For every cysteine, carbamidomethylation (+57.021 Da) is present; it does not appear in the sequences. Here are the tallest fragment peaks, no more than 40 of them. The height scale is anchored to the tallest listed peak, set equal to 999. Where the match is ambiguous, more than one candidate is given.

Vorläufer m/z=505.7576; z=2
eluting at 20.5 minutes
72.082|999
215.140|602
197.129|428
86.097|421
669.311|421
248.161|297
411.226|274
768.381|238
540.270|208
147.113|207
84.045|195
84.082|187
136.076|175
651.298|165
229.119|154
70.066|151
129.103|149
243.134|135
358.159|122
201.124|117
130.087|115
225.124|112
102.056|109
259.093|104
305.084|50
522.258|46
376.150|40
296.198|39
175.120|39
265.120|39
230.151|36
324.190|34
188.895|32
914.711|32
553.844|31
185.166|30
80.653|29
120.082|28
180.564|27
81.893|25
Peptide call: ELVEEYTK
Reliability: 0.99
Alternative assignments: none found
Molecular formula: C45H71N9O17; Monoisotopic mass: 1009.4968 Da; Mass error: +3.8 ppm; Backbone bonds with an ion: 6 of 7; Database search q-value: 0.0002; Protein's organism: Sordaria macrospora; Measured neutral mass: 1009.501 Da; Order not fixed by the main ion series: E1-L2
Explained peaks: 72.082 is V immonium; 84.045 is E-H2O immonium; 84.082 is K-NH3 immonium; 86.097 is L/I immonium; 102.056 is a1+; 129.103 is y1-H2O+; 130.087 is y1-NH3+; 136.076 is Y immonium; 147.113 is y1+; 201.124 is int(VE-CO); 215.140 is a2+; 225.124 is b2-H2O+; 229.119 is int(VE); 230.151 is y2-H2O+; 243.134 is b2+; 248.161 is y2+; 259.093 is int(EE); 265.120 is int(YT); 324.190 is b3-H2O+; 358.159 is int(VEE); 411.226 is y3+; 522.258 is y4-H2O+; 540.270 is y4+; 651.298 is y5-H2O+; 669.311 is y5+; 768.381 is y6+

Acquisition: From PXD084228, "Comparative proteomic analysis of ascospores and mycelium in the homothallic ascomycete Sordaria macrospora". The sample material stems from Sordaria macrospora. The protein sample was treated with trypsin for digestion. Mass spectrometer: Q Exactive HF. Fragmentation method: HCD.